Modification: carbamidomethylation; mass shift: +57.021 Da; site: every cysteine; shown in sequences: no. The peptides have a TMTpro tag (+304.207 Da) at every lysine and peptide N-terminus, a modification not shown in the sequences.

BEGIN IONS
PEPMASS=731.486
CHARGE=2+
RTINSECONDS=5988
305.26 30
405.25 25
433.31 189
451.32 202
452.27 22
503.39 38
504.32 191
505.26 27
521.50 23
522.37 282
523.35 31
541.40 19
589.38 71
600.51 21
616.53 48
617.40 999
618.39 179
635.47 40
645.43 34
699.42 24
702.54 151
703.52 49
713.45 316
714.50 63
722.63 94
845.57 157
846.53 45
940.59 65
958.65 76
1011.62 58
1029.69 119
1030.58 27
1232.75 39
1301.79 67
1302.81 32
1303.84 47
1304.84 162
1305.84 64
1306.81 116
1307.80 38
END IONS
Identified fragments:
- y1, 451.32
- y2, 522.37
- y3, 635.47
- y5, 845.57
- y6, 958.65
- y7, 1029.69
- b1, 433.31
- b2, 504.32
- b3, 617.40
- b6, 940.59
- b7, 1011.62
- b3-NH3, 600.51
- b4-NH3, 713.45
- a1, 405.25
- a3, 589.38
- a4, 702.54
- parent-H2O++, 722.63
- y1 isotope, 452.27
- y2 isotope, 523.35
- y5 isotope, 846.53
- y7 isotope, 1030.58
Ranking:
* QALIPIAK, probability 99%
Mods: only the fixed ones
Chemical formula: C56[13C]14H122N12[15N]4O16
Calculated mass: 1460.9576 Da
Matched intensity: 74%
Backbone bonds with an ion: 6 of 7
Protein: MAP7 domain-containing protein 3 (MAP7D3, Q8IWC1)
Protein positions: 478-485
Measured neutral mass: 1460.957 Da
Order taken from the database: I4-P5

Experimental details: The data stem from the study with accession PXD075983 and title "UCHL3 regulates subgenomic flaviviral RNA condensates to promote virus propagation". Sample: Homo sapiens. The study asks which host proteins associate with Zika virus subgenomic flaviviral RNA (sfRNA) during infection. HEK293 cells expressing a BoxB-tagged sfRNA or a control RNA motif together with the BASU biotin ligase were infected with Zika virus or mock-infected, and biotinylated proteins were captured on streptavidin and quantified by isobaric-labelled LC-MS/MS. Experimental condition: strain: HEK293; material: streptavidin pulldown of cell lysate; extract: biotinylated proteins (BASU proximity labelling, streptavidin enrichment); mixed conditions: ZIKV sfRNA-BoxB or control RNA motif, Zika virus or mock infection. The sample was digested using trypsin. Note that the data were acquired on Q Exactive HF with CID fragmentation. Low-resolution MS/MS; allow 0.5 m/z on fragment masses.